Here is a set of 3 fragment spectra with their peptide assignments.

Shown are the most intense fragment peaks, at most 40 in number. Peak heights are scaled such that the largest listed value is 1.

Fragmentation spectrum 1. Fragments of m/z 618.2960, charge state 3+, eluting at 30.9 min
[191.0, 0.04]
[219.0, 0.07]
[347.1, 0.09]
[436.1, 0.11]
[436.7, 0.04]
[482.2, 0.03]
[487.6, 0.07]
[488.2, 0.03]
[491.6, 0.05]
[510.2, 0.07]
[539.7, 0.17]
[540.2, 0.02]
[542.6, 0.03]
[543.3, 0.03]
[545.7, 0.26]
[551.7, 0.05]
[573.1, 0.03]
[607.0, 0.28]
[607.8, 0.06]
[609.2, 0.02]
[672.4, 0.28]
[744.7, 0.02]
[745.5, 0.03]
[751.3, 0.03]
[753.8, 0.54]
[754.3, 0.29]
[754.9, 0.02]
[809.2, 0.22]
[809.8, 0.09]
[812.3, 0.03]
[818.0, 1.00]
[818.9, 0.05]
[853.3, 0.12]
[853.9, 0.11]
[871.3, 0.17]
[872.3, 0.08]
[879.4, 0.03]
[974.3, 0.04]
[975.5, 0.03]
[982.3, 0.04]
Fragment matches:
ion	m/z
y(13) 2+	818.0
y(12) 2+	753.8
y(11) 2+	672.4
y(10)-H2O 2+ or y(10)-NH3 2+	607.0
y(13) 3+	545.7
y(13)-NH3 2+ or y(13)-H2O 2+	809.2
y(7)	871.3
y(14) 2+ or y(7)-H2O	853.3
y(7) 2+	436.1
b(3)	347.1
y(7) iso1	872.3
b(4)	510.2
b(2)	219.0
y(8) 2+	487.6
y(9) 2+	551.7
b(8) 2+	491.6
y(8)	974.3
a(2)	191.0
b(8)	982.3
b(6)	751.3
b(7)	879.4
y(9)-H2O 2+	542.6
y(8) iso1	975.5
b(9) 2+	540.2
y(5)-H2O	609.2
Suggested sequence: FAQYLQQCPFEDHVK (confidence 99%)

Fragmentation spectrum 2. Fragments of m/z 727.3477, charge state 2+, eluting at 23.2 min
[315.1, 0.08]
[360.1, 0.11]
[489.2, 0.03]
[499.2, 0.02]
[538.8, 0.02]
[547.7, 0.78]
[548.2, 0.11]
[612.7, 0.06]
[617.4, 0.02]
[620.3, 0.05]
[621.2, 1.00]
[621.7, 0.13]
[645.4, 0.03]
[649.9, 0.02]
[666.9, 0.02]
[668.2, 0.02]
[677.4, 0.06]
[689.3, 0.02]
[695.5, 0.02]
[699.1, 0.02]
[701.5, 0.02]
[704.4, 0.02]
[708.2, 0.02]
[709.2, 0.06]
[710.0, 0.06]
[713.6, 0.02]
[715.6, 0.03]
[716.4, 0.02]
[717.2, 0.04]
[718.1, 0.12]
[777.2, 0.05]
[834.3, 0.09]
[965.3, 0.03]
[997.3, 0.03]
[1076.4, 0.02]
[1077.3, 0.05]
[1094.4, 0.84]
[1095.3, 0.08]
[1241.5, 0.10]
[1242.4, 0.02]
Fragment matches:
ion	m/z
y(12) 2+	621.2
y(11)	1094.4
y(11) 2+	547.7
prec-H2O 2+	718.1
b(3)	360.1
y(12)	1241.5
y(9)	834.3
y(11) iso1	1095.3
b(6)	677.4
b(5)	620.3
y(11)-NH3	1077.3
y(8)	777.2
b(9)	965.3
y(10)	997.3
y(5)	489.2
y(6)	617.4
y(11)-H2O	1076.4
y(12) iso1	1242.4
Suggested sequence: VLFPYGGCQGNGNK (confidence 99%)

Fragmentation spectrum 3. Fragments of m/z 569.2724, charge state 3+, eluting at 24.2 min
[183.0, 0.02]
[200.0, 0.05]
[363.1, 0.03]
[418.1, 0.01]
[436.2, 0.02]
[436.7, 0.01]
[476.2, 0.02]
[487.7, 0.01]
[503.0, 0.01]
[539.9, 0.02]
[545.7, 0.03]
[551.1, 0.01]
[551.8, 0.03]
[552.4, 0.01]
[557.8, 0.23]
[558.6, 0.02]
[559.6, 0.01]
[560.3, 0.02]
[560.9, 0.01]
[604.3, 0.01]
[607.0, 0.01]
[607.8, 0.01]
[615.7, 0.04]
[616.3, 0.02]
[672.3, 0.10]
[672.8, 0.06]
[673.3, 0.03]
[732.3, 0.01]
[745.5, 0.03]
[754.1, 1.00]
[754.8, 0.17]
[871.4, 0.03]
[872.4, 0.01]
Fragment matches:
ion	m/z
y(12) 2+	754.1
y(11) 2+	672.3
b(2)	200.0
y(10) 2+	615.7
y(7)	871.4
b(3)	363.1
y(13) 3+	545.7
y(9) 2+	551.8
y(7) 2+	436.2
y(7) iso1	872.4
Suggested sequence: AQYLQQCPFEDHVK (confidence 90%)

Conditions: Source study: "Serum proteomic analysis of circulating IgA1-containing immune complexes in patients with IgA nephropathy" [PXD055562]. The sample originates from Homo sapiens. Protein cleavage by trypsin. Recorded on LTQ Orbitrap Velos. Fragment tolerance: 0.5 m/z.